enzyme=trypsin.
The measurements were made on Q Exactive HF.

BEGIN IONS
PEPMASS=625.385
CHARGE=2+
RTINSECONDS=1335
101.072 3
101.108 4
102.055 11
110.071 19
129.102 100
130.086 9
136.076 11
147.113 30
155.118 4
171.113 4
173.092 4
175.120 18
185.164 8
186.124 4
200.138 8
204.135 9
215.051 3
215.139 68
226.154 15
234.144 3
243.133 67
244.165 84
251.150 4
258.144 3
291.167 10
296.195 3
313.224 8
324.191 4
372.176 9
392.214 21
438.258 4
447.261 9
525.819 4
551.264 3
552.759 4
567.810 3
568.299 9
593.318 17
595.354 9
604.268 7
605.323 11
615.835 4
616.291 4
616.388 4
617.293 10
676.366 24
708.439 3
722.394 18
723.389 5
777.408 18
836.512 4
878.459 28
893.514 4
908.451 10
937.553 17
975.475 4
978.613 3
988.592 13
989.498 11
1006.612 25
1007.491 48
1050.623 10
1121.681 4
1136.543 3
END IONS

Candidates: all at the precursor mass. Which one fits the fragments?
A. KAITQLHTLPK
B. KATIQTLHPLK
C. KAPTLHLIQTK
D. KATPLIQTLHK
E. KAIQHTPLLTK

Candidate A: KAITQLHTLPK.

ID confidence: almost certain
Peak assignments: 101.072 -> Q immonium, 101.108 -> a1, 110.071 -> H immonium, 129.102 -> y1-H2O, 130.086 -> y1-NH3, 147.113 -> y1, 200.138 -> b2, 226.154 -> y2-H2O, 244.165 -> y2, 296.195 -> b3-NH3, 313.224 -> b3, 438.258 -> b8-H2O(2+), 447.261 -> b8(2+), 525.819 -> y9(2+), 595.354 -> y5, 616.388 -> parent-H2O(2+), 708.439 -> y6, 836.512 -> y7, 893.514 -> b8, 937.553 -> y8, 978.613 -> a9, 988.592 -> b9-H2O, 1006.612 -> b9, 1050.623 -> y9, 1121.681 -> y10
Another precursor seems to contribute: LEETTANVTSGK (2+, m/z 625.32): 204.135 -> y2, 243.133 -> b2, 291.167 -> y3, 372.176 -> b3, 392.214 -> y4, 605.323 -> y6, 676.366 -> y7, 777.408 -> y8, 878.459 -> y9, 1136.543 -> y11